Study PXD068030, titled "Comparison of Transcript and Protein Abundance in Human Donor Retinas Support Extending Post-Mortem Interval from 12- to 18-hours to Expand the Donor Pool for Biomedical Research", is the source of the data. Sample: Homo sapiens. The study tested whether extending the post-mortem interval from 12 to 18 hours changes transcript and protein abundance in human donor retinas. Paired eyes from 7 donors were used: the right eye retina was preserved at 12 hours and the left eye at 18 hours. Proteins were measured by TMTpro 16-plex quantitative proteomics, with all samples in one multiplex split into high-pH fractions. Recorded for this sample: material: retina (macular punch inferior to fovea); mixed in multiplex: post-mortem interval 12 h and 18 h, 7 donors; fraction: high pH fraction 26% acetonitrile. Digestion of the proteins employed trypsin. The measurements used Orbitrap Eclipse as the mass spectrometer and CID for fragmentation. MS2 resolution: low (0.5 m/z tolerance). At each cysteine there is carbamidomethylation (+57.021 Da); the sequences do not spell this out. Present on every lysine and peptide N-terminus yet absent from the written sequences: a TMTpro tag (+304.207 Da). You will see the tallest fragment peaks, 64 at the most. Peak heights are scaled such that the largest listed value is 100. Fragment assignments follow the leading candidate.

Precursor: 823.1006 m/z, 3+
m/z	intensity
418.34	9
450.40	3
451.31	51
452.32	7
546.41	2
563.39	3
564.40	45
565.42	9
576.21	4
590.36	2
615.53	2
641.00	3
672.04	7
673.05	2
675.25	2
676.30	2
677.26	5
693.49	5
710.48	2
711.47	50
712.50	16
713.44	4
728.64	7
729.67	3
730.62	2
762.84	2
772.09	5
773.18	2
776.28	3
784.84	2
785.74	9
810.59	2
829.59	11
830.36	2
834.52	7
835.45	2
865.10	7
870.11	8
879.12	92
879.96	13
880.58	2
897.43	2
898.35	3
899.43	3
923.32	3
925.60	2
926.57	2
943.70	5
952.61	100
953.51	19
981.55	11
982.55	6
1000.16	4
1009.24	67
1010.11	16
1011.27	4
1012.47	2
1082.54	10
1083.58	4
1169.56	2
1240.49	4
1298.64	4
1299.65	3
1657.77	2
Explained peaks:
m/z 952.61: b14²⁺
m/z 879.12: b13²⁺
m/z 1009.24: b15²⁺
m/z 451.31: y1
m/z 711.47: y3
m/z 564.40: y2
m/z 712.50: y3+i
m/z 981.55: b6
m/z 829.59: b12²⁺
m/z 1082.54: b7
m/z 565.42: y2+i
m/z 418.34: b1
m/z 834.52: b5
m/z 452.32: y1+i
m/z 982.55: b6+i
m/z 772.09: b11²⁺
m/z 1083.58: b7+i
m/z 1000.16: b15-H2O²⁺
m/z 1657.77: b12
m/z 590.36: b3
m/z 546.41: y2-H2O
m/z 925.60: y5
m/z 835.45: b5+i
m/z 762.84: b11-H2O²⁺
m/z 810.59: y4
Peptide matches: {"LN(deam)GPFFTSEDEDVFLK": 0.95}
Formula: C102[13C]14H173N19[15N]4O35; Calculated monoisotopic mass: 2466.2816 Da; Bonds covered: 10 of 15; Source protein: Rod cGMP-specific 3',5'-cyclic phosphodiesterase subunit beta (PDE6B, P35913); Residues: 196-211; Taxon: Homo sapiens